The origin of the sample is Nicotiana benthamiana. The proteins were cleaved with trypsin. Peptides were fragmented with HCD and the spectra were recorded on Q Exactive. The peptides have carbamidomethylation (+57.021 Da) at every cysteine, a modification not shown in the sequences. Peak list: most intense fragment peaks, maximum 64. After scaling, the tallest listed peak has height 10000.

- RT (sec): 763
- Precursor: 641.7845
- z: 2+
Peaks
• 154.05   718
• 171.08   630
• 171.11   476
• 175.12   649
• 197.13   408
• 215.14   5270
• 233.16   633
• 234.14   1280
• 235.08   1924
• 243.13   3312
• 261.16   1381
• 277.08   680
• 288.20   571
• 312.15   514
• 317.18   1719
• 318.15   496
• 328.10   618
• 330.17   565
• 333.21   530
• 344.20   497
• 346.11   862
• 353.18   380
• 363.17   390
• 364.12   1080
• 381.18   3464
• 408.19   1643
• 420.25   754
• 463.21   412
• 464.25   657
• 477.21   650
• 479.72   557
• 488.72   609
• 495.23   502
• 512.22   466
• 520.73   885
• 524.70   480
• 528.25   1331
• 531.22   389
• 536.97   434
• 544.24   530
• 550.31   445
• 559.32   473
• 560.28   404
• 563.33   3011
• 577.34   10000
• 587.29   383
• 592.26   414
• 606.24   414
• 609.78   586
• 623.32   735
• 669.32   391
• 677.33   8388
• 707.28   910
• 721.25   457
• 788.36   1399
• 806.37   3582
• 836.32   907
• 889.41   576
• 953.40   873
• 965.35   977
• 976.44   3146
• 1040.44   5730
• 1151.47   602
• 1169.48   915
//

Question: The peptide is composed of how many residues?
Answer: A total of 11 residues.

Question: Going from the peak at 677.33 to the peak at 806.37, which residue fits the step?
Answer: The interval measures 129.04 and matches glutamate (E), residue mass 129.04.

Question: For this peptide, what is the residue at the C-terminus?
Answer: K = lysine.

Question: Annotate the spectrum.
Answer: 333.21 (y3), 420.25 (y4), 677.33 (y6), 806.37 (y7), 953.40 (y8), 1040.44 (y9), 520.73 (y9²⁺), 1169.48 (y10), 243.13 (b2), 330.17 (b3), 477.21 (b4), 606.24 (b5), 788.36 (y7-H2O), 889.41 (y8-CH4SO), 976.44 (y9-CH4SO), 488.72 (y9-CH4SO²⁺), 512.22 (y9-NH3²⁺), 1151.47 (y10-H2O), 312.15 (b3-H2O), 215.14 (a2), 235.08 (int(SM[+15.9949])), 277.08 (int(M[+15.9949]E)), 346.11 (int(ESM[+15.9949]-H2O)), 364.12 (int(ESM[+15.9949])), 531.22 (int(PCSSV))

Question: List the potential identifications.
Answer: LESM[+15.9949]EPCSSVK (confidence 0.98)